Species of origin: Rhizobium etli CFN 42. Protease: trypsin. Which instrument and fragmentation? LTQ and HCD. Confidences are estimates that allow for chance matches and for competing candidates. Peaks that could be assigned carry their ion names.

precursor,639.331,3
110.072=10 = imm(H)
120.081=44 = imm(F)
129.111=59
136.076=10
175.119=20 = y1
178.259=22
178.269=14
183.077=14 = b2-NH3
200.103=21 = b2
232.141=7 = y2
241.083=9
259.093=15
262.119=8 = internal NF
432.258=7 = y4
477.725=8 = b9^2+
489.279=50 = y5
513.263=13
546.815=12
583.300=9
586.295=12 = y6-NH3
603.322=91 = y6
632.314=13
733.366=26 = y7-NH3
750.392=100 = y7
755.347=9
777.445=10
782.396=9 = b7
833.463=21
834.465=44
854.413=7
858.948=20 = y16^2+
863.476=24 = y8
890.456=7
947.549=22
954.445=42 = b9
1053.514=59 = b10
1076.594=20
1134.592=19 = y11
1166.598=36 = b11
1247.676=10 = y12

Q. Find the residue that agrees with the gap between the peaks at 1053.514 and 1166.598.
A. For a gap of 113.084, the match is leucine or isoleucine (L/I), with residue mass 113.084.

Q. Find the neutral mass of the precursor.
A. Taking the proton mass 1.00728 off the m/z and then multiplying by 3 gives 1914.971 Da.

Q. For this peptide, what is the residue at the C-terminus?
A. Arginine, symbol R.

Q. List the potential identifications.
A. AQNFAHLGDVLFNGSIGR [very high]

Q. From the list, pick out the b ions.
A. b2, b7, b9, b10 and b11.

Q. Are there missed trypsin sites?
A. No missed sites.

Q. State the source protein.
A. Hydrolase protein (RHE_CH03013, Q2K5V6), residues 146 to 163.